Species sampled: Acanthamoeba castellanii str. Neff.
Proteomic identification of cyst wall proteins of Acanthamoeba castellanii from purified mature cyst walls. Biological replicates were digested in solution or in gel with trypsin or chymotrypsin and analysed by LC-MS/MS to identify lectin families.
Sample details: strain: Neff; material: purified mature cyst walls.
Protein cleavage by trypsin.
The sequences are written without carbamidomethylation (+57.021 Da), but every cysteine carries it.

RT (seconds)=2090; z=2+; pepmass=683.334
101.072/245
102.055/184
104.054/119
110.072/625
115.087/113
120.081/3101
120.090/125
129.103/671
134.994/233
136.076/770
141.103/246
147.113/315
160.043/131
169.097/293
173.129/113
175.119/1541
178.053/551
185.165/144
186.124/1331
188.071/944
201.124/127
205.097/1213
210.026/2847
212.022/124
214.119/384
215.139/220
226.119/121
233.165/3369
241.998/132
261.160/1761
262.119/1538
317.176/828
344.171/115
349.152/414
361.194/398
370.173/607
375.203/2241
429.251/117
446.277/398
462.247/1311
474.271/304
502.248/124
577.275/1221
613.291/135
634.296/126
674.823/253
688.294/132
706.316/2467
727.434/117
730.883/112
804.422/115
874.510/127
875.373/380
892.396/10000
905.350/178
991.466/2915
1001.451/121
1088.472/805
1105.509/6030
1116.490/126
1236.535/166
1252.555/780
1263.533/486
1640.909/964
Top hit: LFNVWEDTWR
Reliability: firm, 99%
Competing matches: none found
Molecular formula: C65H88N16O17 | Monoisotopic mass: 1364.6513 Da | Explained intensity: 72% | Bonds covered: 7 of 9 | Species: Acanthamoeba castellanii | Neutral mass: 1364.653 Da | Order not fixed by the main ion series: L1-F2, T8-W9
Matched peaks: 102.055: immonium E | 120.081: immonium F | 175.119: y1 | 186.124: internal NV-CO | 214.119: internal NV | 233.165: a2 | 261.160: b2 | 262.119: internal FN | 344.171: y2-NH3 | 375.203: b3 | 446.277: a4 | 462.247: y3 | 474.271: b4 | 577.275: y4 | 674.823: parent-NH3++ | 706.316: y5 | 875.373: y6-NH3 | 892.396: y6 | 991.466: y7 | 1088.472: y8-NH3 | 1105.509: y8